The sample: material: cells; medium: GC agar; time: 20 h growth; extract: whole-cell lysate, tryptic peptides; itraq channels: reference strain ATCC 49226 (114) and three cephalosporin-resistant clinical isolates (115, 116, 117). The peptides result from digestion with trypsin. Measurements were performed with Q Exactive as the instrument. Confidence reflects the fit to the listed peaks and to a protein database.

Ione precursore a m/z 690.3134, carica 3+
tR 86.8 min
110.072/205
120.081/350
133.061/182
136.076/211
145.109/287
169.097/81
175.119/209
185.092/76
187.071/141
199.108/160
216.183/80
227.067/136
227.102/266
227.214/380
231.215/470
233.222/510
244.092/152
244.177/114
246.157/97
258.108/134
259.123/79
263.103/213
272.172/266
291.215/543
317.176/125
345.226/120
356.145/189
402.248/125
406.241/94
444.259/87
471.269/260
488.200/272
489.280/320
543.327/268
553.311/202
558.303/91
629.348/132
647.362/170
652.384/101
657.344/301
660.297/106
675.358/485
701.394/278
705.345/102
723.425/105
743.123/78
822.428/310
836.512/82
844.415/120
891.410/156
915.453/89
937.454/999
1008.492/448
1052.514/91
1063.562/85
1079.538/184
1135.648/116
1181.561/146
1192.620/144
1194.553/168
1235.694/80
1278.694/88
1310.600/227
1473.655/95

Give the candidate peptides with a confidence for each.
(itraq4)-TVGSWFDAADAAASSPEEN - almost certain, 99%

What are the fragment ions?
937.454 b7; 675.358 b5; 1008.492 b8; 120.081 F immonium; 489.280 b4; 822.428 b6; 657.344 b5-H2O; 145.109 cleaved tag; 488.200 y4; 471.269 b4-H2O; 356.145 int. PEE; 1079.538 b9; 133.061 y1; 647.362 a5; 1194.553 b10; 244.092 y2-H2O; 258.108 int. DAA; 402.248 b3; 345.226 b2; 246.157 b1

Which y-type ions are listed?
y1 and y4.

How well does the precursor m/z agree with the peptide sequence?
The computed m/z is 690.3121; the error is therefore +2.0 ppm.

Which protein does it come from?
Probable GTP-binding protein EngB (engB, O05132), residues 191 to 209.

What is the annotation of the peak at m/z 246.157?
m/z 246.157 is b1: the first residue (T), charge 1+.